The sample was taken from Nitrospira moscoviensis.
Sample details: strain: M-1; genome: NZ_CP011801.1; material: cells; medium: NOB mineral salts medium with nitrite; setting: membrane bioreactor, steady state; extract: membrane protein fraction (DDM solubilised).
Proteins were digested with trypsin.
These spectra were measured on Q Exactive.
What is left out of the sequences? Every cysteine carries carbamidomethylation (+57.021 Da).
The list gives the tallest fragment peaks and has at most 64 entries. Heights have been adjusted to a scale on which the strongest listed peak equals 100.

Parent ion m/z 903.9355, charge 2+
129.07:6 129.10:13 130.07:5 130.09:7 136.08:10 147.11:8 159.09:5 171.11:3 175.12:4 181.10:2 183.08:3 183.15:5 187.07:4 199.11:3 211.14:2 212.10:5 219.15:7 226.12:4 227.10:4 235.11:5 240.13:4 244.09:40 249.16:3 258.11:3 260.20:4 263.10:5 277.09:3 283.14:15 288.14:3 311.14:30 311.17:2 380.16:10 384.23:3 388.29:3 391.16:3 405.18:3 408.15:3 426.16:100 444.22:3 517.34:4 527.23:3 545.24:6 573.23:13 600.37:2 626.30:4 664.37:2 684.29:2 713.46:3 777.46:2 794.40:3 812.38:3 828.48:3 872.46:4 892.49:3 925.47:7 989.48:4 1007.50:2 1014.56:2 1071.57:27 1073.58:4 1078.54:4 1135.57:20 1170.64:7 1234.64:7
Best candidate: (-17.03)-QAGADFVGADDLM(+15.99)EKIK, probability 0.99
Modified residues: cyclisation to pyroglutamate on the N-terminus and oxidation on M13 | Chemical formula: C78H123N19O28S | Calculated mass: 1805.8506 Da | Precursor mass error: +3.3 ppm | Bonds covered: 14 of 16 | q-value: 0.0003 | Precursor neutral mass: 1805.856 Da
Matched peaks: b5 = 426.16, int(GAD) = 244.09, b4 = 311.14, y10-CH4SO = 1071.57, y10 = 1135.57, a4 = 283.14, y1-H2O = 129.10, b6 = 573.23, y1 = 147.11, y11-CH4SO = 1170.64, y11 = 1234.64, y1-NH3 = 130.09, a6 = 545.24, int(AG) = 129.07, int(DF-CO) = 235.11, a3 = 212.10, int(DF) = 263.10, y2 = 260.20, y4 = 517.34, y9 = 1078.54, int(AD) = 187.07, b2 = 183.08, y7 = 892.49, b5-H2O = 408.15, int(M(+15.99)E) = 277.09, int(GADF) = 391.16, y7-CH4SO = 828.48, int(M(+15.99)EK) = 405.18, y3 = 388.29, y6 = 777.46, y8 = 1007.50, y9-CH4SO = 1014.56, y5 = 664.37